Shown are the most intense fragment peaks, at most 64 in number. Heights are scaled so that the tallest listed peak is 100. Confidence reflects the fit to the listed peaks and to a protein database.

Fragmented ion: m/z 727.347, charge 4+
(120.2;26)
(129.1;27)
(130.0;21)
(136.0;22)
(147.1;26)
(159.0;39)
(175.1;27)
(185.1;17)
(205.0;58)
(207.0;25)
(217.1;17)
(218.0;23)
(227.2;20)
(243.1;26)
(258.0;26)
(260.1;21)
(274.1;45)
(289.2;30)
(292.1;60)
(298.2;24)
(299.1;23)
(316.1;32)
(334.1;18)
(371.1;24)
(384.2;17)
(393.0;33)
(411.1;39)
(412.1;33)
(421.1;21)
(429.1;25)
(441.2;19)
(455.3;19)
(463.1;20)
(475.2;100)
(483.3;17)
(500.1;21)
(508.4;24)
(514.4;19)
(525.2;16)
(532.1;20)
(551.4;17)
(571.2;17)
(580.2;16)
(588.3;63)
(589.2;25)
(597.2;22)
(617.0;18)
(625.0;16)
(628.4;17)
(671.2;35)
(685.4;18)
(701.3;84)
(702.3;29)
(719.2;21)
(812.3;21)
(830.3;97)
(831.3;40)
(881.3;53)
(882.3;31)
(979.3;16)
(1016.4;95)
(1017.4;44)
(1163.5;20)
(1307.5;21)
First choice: IANLGNCNDS[Phospho]KLEFGSFWELIGEAAK
Confidence: weak, 60%
Also possible: IANLGNCNDSKLEFGS[Phospho]FWELIGEAAK (weak, 40%)
Source protein: Protein S100-A14 (S100a14, Q9D2Q8); Location: 68-93; Species: Mus musculus; Observed mass: 2905.359 Da
Matched peaks (first sequence): 120.2 [F immonium]; 129.1 [y1-H2O]; 147.1 [y1]; 159.0 [W immonium]; 185.1 [b2]; 218.0 [y2]; 289.2 [y3]; 384.2 [a4]; 441.2 [a5]; 475.2 [y5]; 571.2 [y6-NH3]; 588.3 [y6]; 589.2 [y6 iso1]; 701.3 [y7]; 702.3 [y7 iso1]; 812.3 [y8-H2O]; 830.3 [y8]; 831.3 [y8 iso1]; 1016.4 [y9]; 1017.4 [y9 iso1]; 1163.5 [y10]; 1307.5 [y12]

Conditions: The sample analysed here came from Mus musculus. Instrument: Orbitrap Fusion Lumos. The fragment scans are low resolution (about ±0.5 m/z).